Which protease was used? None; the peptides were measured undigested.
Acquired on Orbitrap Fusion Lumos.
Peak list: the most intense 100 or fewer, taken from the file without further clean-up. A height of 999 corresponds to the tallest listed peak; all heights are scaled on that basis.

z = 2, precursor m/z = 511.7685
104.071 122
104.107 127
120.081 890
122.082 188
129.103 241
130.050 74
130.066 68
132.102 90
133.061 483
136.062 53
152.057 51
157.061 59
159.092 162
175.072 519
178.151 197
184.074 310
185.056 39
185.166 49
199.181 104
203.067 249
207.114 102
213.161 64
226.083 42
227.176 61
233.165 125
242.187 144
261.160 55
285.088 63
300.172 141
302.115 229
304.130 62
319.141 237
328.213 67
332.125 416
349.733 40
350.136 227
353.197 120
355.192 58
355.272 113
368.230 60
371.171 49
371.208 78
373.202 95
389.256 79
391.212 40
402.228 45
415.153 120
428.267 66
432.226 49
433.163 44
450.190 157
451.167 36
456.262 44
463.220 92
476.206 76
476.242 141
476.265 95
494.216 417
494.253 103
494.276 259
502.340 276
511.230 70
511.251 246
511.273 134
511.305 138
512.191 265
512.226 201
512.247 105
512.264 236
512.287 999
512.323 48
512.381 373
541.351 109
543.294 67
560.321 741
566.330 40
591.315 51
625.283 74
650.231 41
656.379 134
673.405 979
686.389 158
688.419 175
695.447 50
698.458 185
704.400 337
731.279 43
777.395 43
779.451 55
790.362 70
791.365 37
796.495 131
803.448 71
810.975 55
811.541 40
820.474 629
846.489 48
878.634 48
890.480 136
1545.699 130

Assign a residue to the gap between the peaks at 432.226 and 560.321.
The gap is 128.095, which matches lysine (K), residue mass 128.095.

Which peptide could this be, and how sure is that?
DSFLKIWN
Posterior probability: 99%

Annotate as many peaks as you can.
120.081 F immonium; 133.061 y1; 159.092 W immonium; 175.072 a2; 185.056 b2-18; 203.067 b2; 233.165 FL-28 internal; 242.187 LK internal; 261.160 FL internal; 300.172 IW internal; 302.115 y2-17; 319.141 y2; 332.125 b3-18; 350.136 b3; 355.272 LKI internal; 389.256 FLK internal; 402.228 y6-17^2; 428.267 KIW internal; 432.226 y3; 463.220 b4; 502.340 FLKI internal; 541.351 LKIW internal; 543.294 y4-17; 560.321 y4; 591.315 b5; 656.379 y5-17; 673.405 y5; 686.389 b6-18; 704.400 b6; 803.448 y6-17; 820.474 y6; 890.480 b7

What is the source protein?
Guanine nucleotide-binding protein G(I)/G(S)/G(T) subunit beta-2 (GNB2, P62879), residues 333 to 340; it is shared, with other genes numbering 2.

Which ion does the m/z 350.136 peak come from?
m/z 350.136 is due to b3, that is, the first 3 residues (DSF), charge 1+.

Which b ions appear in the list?
b2, b3, b4, b5, b6 and b7.

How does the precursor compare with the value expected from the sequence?
The expected m/z is 511.7689, making the error -0.8 ppm.